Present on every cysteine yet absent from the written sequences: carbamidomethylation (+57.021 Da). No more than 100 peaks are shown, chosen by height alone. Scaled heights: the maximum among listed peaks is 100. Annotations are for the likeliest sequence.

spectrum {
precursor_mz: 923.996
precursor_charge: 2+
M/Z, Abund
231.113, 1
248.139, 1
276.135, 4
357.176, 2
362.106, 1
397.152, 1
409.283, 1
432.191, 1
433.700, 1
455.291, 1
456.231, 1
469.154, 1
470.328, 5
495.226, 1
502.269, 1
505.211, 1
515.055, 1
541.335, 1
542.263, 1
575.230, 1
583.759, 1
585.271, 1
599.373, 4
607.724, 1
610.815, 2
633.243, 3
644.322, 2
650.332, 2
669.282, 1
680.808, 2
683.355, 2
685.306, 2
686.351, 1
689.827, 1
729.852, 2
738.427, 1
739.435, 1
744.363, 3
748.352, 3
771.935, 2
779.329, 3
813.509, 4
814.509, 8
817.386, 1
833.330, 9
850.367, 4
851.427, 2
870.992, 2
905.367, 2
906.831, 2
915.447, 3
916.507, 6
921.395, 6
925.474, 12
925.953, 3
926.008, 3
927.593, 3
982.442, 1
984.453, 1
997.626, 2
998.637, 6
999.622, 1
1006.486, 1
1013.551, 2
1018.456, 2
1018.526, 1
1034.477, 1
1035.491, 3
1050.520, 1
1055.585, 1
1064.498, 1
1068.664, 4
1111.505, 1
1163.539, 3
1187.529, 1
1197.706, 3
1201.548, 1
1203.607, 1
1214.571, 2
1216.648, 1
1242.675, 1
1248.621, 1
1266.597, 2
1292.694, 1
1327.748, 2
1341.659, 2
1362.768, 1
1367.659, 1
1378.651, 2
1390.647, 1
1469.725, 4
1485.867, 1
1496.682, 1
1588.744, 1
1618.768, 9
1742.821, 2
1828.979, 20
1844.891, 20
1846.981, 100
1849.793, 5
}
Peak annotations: y4 470.328, y5 599.373, y6 813.509, y8 997.626, y9 1068.664, y10 1197.706, b2 276.135, b7 779.329, b8 850.367, b9 921.395, b10 1034.477, b11 1248.621, b4-H2O 432.191, b6-NH3 633.243, b8-NH3 833.330, b12-NH3^2+ 680.808, a2 248.139, a10 1006.486, prec 1846.981
Hits:
1. QFSSAEEAALK[+86.0368]EPIIK: probable
Modifications: hydroxyisobutyrylation on K11 | Chemical formula: C83H135N19O28 | Protein match: Methylcrotonoyl-CoA carboxylase beta chain, mitochondrial (Mccc2, Q3ULD5) | Taxon: Mus musculus | Measured neutral mass: 1845.977 Da | Order taken from the database: Q1-F2, S3-E6, P13-K16

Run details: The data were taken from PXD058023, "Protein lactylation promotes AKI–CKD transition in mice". Source species: Mus musculus. The sample: material: kidney. Digestion was done with trypsin. MS instrument: timsTOF Pro. Fragment m/z values are singly charged equivalents where a charge could be assigned, and as recorded otherwise.